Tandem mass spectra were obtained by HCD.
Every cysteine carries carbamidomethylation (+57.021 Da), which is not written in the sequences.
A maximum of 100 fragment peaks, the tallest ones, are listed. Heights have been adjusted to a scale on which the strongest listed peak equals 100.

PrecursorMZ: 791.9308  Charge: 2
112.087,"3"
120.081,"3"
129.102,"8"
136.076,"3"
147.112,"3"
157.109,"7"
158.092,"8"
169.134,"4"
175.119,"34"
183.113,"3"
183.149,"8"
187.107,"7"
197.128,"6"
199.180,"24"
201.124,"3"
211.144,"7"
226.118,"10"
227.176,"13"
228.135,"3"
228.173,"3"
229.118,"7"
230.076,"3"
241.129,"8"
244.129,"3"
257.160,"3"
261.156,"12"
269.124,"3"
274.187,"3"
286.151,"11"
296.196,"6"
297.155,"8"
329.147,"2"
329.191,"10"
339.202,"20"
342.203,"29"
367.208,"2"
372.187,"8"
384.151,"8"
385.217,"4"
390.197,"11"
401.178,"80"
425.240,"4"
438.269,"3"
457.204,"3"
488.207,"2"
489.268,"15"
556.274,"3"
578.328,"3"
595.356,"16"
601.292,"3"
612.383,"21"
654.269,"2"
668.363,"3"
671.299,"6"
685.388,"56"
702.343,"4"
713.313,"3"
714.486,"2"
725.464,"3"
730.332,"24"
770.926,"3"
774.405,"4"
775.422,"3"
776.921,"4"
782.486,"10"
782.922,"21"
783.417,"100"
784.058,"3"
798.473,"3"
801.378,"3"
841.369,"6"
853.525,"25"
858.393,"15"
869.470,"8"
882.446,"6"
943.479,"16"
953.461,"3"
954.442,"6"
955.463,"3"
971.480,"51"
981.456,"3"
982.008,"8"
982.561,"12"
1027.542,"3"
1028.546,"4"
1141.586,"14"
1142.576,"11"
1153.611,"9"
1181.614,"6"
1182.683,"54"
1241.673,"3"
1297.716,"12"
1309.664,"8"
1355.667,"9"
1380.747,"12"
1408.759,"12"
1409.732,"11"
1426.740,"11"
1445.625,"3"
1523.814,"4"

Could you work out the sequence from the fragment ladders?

The precursor's neutral mass is 1581.847 Da, given m/z 791.9308 and charge 2+.

y ladder, starting at 19.018 for water plus a proton, read from the C-terminus:
y1 175.119: +156.101 = R
y2 274.187: +99.068 = V
y(n) 612.383: +338.196 = a gap, left open
y(n) 725.464: +113.081 = L/I
y(n) 782.486: +57.022 = G
y(n) 853.525: +71.039 = A
y(n) 982.561: +129.036 = E
y(n) 1182.683: +200.122 = a gap that fits L/I + S, or T + V (order open)
y(n) 1297.716: +115.033 = D
y(n) 1426.740: +129.024 = E
Last y ion to MH+: 156.11 = R

b series (read from the N-terminus; start 1.007, a proton):
b2 286.151: +285.144 = a gap that fits E + R, or V + W (order open)
b3 401.178: +115.027 = D
b4 488.207: +87.029 = S
b5 601.292: +113.085 = L/I
b6 730.332: +129.040 = E
b7 801.378: +71.046 = A
b8 858.393: +57.015 = G
b9 971.480: +113.087 = L/I
b11 1181.614: +210.134 = a gap that fits L/I + P (order open)
b12 1309.664: +128.050 = Q
Beyond the last b ion, up to the whole peptide (MH+, less water): 255.18 = a gap that fits R + V (order open)

What the steps support is REDSLEAGL{210.134}QVR; they leave the rest open. L stands for leucine or isoleucine, which have the same mass.

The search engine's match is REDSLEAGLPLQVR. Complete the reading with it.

The gap of 210.134 is PL, calculated 210.137.
The peptide's calculated mass is 1581.847 Da.

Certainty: high
Fragment ions: {"R-NH3 immonium": 112.087, "y1-H2O": 157.109, "y1-NH3": 158.092, "y1": 175.119, "internal SL-H2O": 183.113, "internal LP-CO": 183.149, "internal SL": 201.124, "internal LP": 211.144, "internal QV": 228.135, "y2-NH3": 257.160, "b2-NH3": 269.124, "y2": 274.187, "b2": 286.151, "internal PLQ": 339.202, "b3-NH3": 384.151, "y3-NH3": 385.217, "b3": 401.178, "internal PLQV": 438.269, "b4": 488.207, "y5-NH3": 595.356, "b5": 601.292, "y5": 612.383, "a6": 702.343, "b6-NH3": 713.313, "y6": 725.464, "b6": 730.332, "y7": 782.486, "parent-H2O²⁺": 782.922, "parent-NH3²⁺": 783.417, "b7": 801.378, "b8-NH3": 841.369, "y8": 853.525, "b8": 858.393, "a9": 943.479, "b9-H2O": 953.461, "b9-NH3": 954.442, "b9": 971.480, "y9": 982.561, "b11": 1181.614, "y11": 1182.683, "y12": 1297.716, "b12": 1309.664, "a13": 1380.747, "b13": 1408.759, "y13-NH3": 1409.732, "y13": 1426.740}